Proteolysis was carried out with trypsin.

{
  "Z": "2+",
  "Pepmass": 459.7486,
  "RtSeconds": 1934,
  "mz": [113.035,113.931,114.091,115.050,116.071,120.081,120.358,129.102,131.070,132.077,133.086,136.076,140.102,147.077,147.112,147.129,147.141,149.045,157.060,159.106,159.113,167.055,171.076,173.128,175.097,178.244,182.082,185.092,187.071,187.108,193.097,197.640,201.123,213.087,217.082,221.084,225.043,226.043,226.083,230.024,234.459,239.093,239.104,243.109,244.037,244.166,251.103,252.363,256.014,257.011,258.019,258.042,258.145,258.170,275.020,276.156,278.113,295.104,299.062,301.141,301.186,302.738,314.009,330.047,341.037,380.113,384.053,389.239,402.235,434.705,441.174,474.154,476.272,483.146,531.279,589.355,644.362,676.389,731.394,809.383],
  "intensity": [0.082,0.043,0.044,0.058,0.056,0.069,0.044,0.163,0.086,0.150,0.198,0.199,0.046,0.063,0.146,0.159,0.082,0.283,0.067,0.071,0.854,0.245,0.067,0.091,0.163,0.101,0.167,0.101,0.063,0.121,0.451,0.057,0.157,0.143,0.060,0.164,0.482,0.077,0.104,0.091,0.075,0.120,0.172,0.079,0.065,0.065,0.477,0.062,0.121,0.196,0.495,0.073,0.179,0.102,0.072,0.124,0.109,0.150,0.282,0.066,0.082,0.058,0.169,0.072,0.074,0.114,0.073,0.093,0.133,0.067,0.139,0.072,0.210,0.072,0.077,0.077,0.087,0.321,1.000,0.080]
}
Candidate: NQSISLEK - 0.90
Modifications: none
Molecular formula: C38H67N11O15
Monoisotopic mass: 917.4818 Da
Share of listed intensity explained: 12%
Cleavages seen: 6 of 7
Observed mass: 917.483 Da
Residues the ladder does not order: N1-Q2
What each peak is:
* 676.389 = y6
* 476.272 = y4
* 258.145 = y2-H2O
* 129.102 = y1-H2O
* 147.112 = y1
* 276.156 = y2
* 226.083 = b2-NH3
* 389.239 = y3
* 243.109 = b2
* 589.355 = y5
Probable co-eluting peptide: SVSLETGPK (2+, m/z 459.25): b2 187.108, y2 244.166, y3 301.186, y4 402.235, y5 531.279, y6 644.362, y7 731.394